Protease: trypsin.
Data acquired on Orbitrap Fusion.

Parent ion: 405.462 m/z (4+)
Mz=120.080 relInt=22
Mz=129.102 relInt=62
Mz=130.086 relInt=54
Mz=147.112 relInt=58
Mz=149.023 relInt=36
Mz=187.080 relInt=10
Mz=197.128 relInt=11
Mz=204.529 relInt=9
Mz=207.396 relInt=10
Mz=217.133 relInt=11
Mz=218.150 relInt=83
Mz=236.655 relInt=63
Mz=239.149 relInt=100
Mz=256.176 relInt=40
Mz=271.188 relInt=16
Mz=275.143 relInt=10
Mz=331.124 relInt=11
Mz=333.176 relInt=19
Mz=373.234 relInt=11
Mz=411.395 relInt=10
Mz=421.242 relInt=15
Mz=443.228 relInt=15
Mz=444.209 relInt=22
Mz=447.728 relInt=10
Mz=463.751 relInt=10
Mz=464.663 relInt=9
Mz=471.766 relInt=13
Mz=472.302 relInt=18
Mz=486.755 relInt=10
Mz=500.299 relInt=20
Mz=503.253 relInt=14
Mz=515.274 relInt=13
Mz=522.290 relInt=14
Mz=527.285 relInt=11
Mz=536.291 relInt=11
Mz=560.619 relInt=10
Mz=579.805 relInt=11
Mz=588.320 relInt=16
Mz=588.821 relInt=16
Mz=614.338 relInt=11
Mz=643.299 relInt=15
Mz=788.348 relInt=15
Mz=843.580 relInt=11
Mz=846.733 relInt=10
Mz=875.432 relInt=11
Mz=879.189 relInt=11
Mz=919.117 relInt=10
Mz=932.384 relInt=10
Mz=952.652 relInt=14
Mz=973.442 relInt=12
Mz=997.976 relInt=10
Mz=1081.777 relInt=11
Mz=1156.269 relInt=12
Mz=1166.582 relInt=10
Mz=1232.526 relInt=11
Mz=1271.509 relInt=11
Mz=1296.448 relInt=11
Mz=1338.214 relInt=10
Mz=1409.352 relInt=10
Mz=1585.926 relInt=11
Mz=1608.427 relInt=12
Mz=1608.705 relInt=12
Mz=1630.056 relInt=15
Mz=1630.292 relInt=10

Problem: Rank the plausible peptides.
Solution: VRPFNARETSQDAK (confidence 99%)

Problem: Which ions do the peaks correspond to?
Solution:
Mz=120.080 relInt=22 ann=b2-NH3 2+
Mz=129.102 relInt=62 ann=y1-H2O
Mz=130.086 relInt=54 ann=y1-NH3
Mz=147.112 relInt=58 ann=y1
Mz=149.023 relInt=36 ann=?
Mz=187.080 relInt=10 ann=?
Mz=197.128 relInt=11 ann=?
Mz=204.529 relInt=9 ann=?
Mz=207.396 relInt=10 ann=?
Mz=217.133 relInt=11 ann=?
Mz=218.150 relInt=83 ann=y2
Mz=236.655 relInt=63 ann=?
Mz=239.149 relInt=100 ann=b2-NH3
Mz=256.176 relInt=40 ann=b2
Mz=271.188 relInt=16 ann=?
Mz=275.143 relInt=10 ann=?
Mz=331.124 relInt=11 ann=int SQD
Mz=333.176 relInt=19 ann=y3
Mz=373.234 relInt=11 ann=?
Mz=411.395 relInt=10 ann=?
Mz=421.242 relInt=15 ann=b7 2+
Mz=443.228 relInt=15 ann=y4-H2O
Mz=444.209 relInt=22 ann=y4-NH3
Mz=447.728 relInt=10 ann=?
Mz=463.751 relInt=10 ann=?
Mz=464.663 relInt=9 ann=?
Mz=471.766 relInt=13 ann=?
Mz=472.302 relInt=18 ann=a4
Mz=486.755 relInt=10 ann=?
Mz=500.299 relInt=20 ann=b4
Mz=503.253 relInt=14 ann=y9 2+
Mz=515.274 relInt=13 ann=int RPFN
Mz=522.290 relInt=14 ann=?
Mz=527.285 relInt=11 ann=b9-H2O 2+
Mz=536.291 relInt=11 ann=b9 2+
Mz=560.619 relInt=10 ann=?
Mz=579.805 relInt=11 ann=b10 2+
Mz=588.320 relInt=16 ann=?
Mz=588.821 relInt=16 ann=?
Mz=614.338 relInt=11 ann=b5
Mz=643.299 relInt=15 ann=?
Mz=788.348 relInt=15 ann=?
Mz=843.580 relInt=11 ann=?
Mz=846.733 relInt=10 ann=?
Mz=875.432 relInt=11 ann=?
Mz=879.189 relInt=11 ann=?
Mz=919.117 relInt=10 ann=?
Mz=932.384 relInt=10 ann=?
Mz=952.652 relInt=14 ann=?
Mz=973.442 relInt=12 ann=?
Mz=997.976 relInt=10 ann=?
Mz=1081.777 relInt=11 ann=?
Mz=1156.269 relInt=12 ann=?
Mz=1166.582 relInt=10 ann=?
Mz=1232.526 relInt=11 ann=?
Mz=1271.509 relInt=11 ann=?
Mz=1296.448 relInt=11 ann=?
Mz=1338.214 relInt=10 ann=?
Mz=1409.352 relInt=10 ann=?
Mz=1585.926 relInt=11 ann=?
Mz=1608.427 relInt=12 ann=?
Mz=1608.705 relInt=12 ann=?
Mz=1630.056 relInt=15 ann=?
Mz=1630.292 relInt=10 ann=?

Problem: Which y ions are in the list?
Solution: y1, y2, y3 and y9.